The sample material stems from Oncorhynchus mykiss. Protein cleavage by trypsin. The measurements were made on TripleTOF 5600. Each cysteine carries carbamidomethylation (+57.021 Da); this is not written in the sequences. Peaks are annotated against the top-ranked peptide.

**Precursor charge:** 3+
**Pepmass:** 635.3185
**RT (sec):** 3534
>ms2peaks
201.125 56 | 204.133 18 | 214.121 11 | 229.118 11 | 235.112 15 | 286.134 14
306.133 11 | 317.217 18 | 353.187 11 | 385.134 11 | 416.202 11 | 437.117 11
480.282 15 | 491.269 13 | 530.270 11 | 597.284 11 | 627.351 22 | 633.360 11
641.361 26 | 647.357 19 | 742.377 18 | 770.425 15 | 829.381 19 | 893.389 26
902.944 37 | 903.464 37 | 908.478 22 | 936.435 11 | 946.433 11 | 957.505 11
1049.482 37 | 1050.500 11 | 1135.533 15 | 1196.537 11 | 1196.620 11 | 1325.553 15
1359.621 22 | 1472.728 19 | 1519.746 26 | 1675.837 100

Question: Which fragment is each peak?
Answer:
ion	m/z
y2+ +GK	204.133
y3+ +L	317.217
y4+ +Y	480.282
y5+ +F	627.351
y6+ +D	742.377
y12+	1519.746
y14+ +GV	1675.837
y15++ +E	902.944
b2+ +VE	229.118
a2+	201.125

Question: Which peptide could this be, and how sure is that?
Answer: VEGVYTREEVDFYLGK, 0.99

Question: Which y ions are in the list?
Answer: y2, y3, y4, y5, y6, y12, y14 and y15.

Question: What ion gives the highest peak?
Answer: m/z 1675.837: y14+, the last 14 residues (GVYTREEVDFYLGK), charge 1+.